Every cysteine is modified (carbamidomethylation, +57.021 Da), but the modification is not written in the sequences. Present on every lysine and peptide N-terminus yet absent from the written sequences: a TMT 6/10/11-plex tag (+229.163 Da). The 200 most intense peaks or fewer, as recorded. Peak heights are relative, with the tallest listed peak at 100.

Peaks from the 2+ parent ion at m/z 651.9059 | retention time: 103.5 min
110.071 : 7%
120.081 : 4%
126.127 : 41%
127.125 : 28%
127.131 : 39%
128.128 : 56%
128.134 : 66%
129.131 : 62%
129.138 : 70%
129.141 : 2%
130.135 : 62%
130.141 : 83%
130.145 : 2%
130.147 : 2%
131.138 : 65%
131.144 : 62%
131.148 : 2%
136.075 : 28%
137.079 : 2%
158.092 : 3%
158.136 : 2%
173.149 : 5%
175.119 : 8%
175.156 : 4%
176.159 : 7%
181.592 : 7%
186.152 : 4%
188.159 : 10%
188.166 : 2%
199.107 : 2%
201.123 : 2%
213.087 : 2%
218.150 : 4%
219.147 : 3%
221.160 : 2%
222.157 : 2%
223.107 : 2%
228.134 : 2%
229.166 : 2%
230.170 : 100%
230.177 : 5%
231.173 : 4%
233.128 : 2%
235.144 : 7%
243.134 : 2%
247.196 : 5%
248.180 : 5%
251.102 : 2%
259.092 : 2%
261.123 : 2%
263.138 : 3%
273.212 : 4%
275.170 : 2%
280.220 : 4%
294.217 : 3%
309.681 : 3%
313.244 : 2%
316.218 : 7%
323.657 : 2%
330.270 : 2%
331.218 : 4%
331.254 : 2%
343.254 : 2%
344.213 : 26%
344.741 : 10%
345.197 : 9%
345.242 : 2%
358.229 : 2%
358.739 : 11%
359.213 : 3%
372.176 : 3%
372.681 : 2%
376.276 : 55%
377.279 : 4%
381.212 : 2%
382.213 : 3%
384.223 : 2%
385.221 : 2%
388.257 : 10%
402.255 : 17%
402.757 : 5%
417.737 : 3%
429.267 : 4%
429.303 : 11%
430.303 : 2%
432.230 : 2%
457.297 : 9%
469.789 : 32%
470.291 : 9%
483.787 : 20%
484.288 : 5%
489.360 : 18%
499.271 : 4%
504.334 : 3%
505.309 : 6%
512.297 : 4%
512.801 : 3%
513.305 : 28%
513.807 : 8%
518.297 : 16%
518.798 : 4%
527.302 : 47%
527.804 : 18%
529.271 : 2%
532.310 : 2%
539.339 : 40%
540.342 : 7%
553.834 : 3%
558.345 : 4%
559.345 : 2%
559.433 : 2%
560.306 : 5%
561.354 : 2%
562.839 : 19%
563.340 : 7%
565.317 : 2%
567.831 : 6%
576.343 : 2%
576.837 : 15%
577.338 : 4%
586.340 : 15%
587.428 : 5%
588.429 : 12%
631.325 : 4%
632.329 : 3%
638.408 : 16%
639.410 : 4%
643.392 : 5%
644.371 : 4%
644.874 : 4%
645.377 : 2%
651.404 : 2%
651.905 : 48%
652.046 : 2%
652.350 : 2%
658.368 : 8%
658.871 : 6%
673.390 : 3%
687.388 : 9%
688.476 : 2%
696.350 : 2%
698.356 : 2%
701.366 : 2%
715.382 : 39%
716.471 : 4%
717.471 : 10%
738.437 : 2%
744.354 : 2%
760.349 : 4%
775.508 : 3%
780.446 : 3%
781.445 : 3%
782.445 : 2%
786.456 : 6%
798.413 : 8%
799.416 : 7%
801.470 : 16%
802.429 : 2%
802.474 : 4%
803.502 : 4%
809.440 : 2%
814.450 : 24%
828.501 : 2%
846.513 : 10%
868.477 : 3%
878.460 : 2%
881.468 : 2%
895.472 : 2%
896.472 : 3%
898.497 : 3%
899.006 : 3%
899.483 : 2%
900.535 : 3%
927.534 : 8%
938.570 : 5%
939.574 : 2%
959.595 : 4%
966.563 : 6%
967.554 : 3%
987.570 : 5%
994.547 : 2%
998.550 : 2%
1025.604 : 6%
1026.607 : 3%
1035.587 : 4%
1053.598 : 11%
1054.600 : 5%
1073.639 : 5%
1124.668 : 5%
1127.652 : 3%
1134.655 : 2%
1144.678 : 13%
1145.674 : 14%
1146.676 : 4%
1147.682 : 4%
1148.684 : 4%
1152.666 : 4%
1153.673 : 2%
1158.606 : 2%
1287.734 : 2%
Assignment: NIEEVIK
Confidence in the match: 0.99
Modifications: only the fixed ones
Chemical formula: C53[13C]8H105N11[15N]2O17
Monoisotopic mass: 1301.7960 Da
Error: +0.9 ppm
Share of listed intensity explained: 56%
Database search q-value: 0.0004
Protein match: Aldehyde dehydrogenase 1A1 (ALDH1A3, A0A4X1UHT5)
Location: 424-430
Taxon: Sus scrofa
Observed mass: 1301.797 Da
Peak labels: 126.127 reporter, 127.125 reporter, 127.131 reporter, 128.128 reporter, 128.134 reporter, 129.131 reporter, 129.138 reporter, 129.141 reporter, 130.135 reporter, 130.141 reporter, 130.145 reporter, 130.147 reporter, 131.138 reporter, 131.144 reporter, 131.148 reporter, 230.170 cleaved tag, 231.173 cleaved tag+i, 316.218 a1, 344.213 b1, 372.176 internal IEE, 376.276 y1, 377.279 y1+i, 429.303 a2, 430.303 a2+i, 457.297 b2, 489.360 y2, 558.345 a3, 559.345 a3+i, 586.340 b3, 588.429 y3, 643.392 p-NH3^2, 651.905 p^2, 687.388 a4, 698.356 b4-NH3, 715.382 b4, 717.471 y4, 786.456 a5, 814.450 b5, 828.501 y5-H2O, 846.513 y5, 927.534 b6, 959.595 y6
Apparently also in the isolation window: KESYSVYVYK (3+), giving 539.339 y2, 638.408 y3, 716.471 b2, 801.470 y4, 803.502 b3, 900.535 y5, 966.563 b4, 987.570 y6, 1053.598 b5, 1152.666 b6

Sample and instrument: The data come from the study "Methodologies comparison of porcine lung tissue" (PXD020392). The sample analysed here came from Sus scrofa domesticus. Conditions of this sample: material: lung tissue; tmt mix: control and hydrogen sulfide inhalation lung samples; fraction: fraction 4. Peptides were produced with trypsin as the protease. Instrument and fragmentation method: Orbitrap Fusion Lumos, HCD.